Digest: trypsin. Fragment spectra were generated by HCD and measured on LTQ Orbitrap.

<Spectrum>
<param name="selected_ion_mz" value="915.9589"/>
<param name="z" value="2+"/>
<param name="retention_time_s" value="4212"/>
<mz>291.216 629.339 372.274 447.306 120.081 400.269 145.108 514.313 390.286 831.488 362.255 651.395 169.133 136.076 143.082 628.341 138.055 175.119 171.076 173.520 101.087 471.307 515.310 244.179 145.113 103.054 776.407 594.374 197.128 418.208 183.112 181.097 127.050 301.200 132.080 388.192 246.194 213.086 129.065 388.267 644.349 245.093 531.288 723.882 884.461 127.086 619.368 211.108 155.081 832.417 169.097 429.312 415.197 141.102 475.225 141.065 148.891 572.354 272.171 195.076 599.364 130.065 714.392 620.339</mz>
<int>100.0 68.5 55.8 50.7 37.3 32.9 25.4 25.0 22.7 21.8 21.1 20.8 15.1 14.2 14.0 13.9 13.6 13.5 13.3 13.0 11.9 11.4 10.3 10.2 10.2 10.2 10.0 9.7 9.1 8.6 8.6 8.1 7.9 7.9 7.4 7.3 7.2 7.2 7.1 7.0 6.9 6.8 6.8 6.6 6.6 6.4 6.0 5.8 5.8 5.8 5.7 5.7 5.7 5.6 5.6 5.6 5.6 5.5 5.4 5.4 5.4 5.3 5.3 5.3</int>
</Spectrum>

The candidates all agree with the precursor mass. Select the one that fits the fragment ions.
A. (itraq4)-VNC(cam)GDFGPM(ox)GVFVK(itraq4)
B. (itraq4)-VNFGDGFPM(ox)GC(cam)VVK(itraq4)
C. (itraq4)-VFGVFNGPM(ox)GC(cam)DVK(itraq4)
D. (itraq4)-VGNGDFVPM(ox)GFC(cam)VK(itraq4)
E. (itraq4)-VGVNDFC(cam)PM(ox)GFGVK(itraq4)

E fits best. Matched fragment ions of the b and y series: 3 for A, 3 for B, 3 for C, 4 for D and 11 for E.

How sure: firm
Marked peaks: y1 = 291.216, y2 = 390.286, y3 = 447.306, y4 = 594.374, y5 = 651.395, b1 = 244.179, b2 = 301.200, b3 = 400.269, b4 = 514.313, b5 = 629.339, b6 = 776.407, y7-CH4SO = 831.488, a3 = 372.274, immonium F = 120.081, intact tag = 145.108